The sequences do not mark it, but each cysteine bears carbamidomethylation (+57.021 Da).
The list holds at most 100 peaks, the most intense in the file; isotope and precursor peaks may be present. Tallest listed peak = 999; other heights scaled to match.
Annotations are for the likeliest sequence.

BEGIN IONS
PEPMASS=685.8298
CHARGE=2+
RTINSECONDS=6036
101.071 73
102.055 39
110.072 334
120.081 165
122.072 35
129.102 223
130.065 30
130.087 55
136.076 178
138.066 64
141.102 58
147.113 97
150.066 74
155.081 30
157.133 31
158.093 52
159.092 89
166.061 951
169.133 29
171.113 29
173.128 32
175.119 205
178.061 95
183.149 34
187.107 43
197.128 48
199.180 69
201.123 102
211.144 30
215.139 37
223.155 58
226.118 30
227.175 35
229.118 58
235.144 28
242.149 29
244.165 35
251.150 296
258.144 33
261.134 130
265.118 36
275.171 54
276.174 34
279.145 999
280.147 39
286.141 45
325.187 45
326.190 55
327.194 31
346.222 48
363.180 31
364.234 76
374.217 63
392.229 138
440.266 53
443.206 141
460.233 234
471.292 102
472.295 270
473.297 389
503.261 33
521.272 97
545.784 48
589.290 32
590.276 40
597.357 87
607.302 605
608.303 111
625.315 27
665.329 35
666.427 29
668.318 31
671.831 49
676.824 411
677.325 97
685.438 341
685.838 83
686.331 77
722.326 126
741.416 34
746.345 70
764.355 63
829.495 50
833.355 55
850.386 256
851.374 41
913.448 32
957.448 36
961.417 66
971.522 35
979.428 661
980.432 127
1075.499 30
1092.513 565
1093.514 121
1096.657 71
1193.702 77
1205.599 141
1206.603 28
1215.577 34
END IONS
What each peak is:
  175.119 y(1)
  363.180 y(3)
  460.233 y(4)
  607.302 y(5)
  722.326 y(6)
  850.386 y(7)
  979.428 y(8)
  1092.513 y(9)
  1205.599 y(10)
  166.061 b(1)
  279.145 b(2)
  392.229 b(3)
  521.272 b(4)
  764.355 b(6)
  158.093 y(1)-NH3
  443.206 y(4)-NH3
  590.276 y(5)-NH3
  833.355 y(7)-NH3
  961.417 y(8)-H2O
  261.134 b(2)-H2O
  374.217 b(3)-H2O
  503.261 b(4)-H2O
  746.345 b(6)-H2O
  138.066 a(1)
  251.150 a(2)
  364.234 a(3)
  676.824 precursor-H2O^2
  155.081 int PG
  199.180 int LI-CO
  227.175 int LI
  101.071 imm. Q
  102.055 imm. E
  110.072 imm. H
  120.081 imm. F
  280.147 b(2) iso1
  608.303 y(5) iso1
  677.325 precursor-H2O^2 iso1
  980.432 y(8) iso1
  1093.514 y(9) iso1
  1206.603 y(10) iso1
Proposed sequence: [+27.9949]-HLIEQDFPGMR (0.90)
Modifications: formylation on the N-terminus
Formula: C60H91N17O18S
Theoretical neutral mass: 1369.6449 Da
Error: +0.1 ppm
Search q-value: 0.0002
Source protein: EH domain-containing protein 1 (Ehd1, Q9WVK4)
Taxon: Mus musculus
Precursor neutral mass: 1369.645 Da
Residues the ladder does not order: G9-M10

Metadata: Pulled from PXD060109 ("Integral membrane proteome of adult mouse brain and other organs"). Taxonomy: Mus musculus. Experimental condition: genotype: wild type; material: spleen; extract: integral membrane fraction (carbonate-extracted); time: adult. The digest was prepared with trypsin.